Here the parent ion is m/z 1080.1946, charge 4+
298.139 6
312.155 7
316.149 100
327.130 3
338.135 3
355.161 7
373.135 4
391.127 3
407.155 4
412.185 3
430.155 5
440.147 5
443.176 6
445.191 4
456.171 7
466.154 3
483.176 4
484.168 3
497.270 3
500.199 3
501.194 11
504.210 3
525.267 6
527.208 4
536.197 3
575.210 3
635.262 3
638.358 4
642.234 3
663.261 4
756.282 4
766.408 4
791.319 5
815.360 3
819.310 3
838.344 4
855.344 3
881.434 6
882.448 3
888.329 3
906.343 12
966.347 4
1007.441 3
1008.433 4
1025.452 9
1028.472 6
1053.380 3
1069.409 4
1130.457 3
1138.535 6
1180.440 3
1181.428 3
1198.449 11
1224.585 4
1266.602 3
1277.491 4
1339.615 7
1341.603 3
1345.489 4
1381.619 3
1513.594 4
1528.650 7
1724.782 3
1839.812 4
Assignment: NEEGAPQEGILQDM[Oxidation]PVDPDNEAYEM[Oxidation]PSEEGYQDYEPEA
Estimated confidence: 0.90
Modified residues: oxidation on M14 and oxidation on M25 | Calculated monoisotopic mass: 4316.7322 Da | Cleavages seen: 14 of 37 | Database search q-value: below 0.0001 | Neutral mass: 4316.749 Da | Order not fixed by the main ion series: N1-E3, P6-E8, G9-I10, P15-V16, P18-M25, P26-Y34, P36-A38
Fragment ions: {"316.149": "y3", "445.191": "y4", "1513.594": "y13", "373.135": "b3", "430.155": "b4", "501.194": "b5", "855.344": "b8", "1025.452": "b10", "1138.535": "b11", "1266.602": "b12", "1381.619": "b13", "1528.650": "b14", "1724.782": "b16", "1839.812": "b17", "298.139": "y3-H2O", "484.168": "b5-NH3", "1007.441": "b10-H2O", "1008.433": "b10-NH3", "312.155": "internal-PVD", "327.130": "internal-PDN", "355.161": "internal-PQE", "391.127": "internal-QDM[Oxidation]", "407.155": "internal-YQD", "412.185": "internal-PQEG", "440.147": "internal-YEM[Oxidation]", "443.176": "internal-PSEE", "456.171": "internal-PDNE", "500.199": "internal-PSEEG", "504.210": "internal-LQDM[Oxidation]", "525.267": "internal-PQEGI", "527.208": "internal-PDNEA", "536.197": "internal-QDYE", "663.261": "internal-PSEEGY"}

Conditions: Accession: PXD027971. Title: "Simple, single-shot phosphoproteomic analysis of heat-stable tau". Species listed for the study: Macaca mulatta and Rattus norvegicus. Recorded for this sample: material: dorsolateral prefrontal cortex; time: 15.5 years of age; age group: young; extract: heat-stable fraction, TiO2 phosphopeptide enrichment. Protease used: trypsin. Spectrometer: Q Exactive.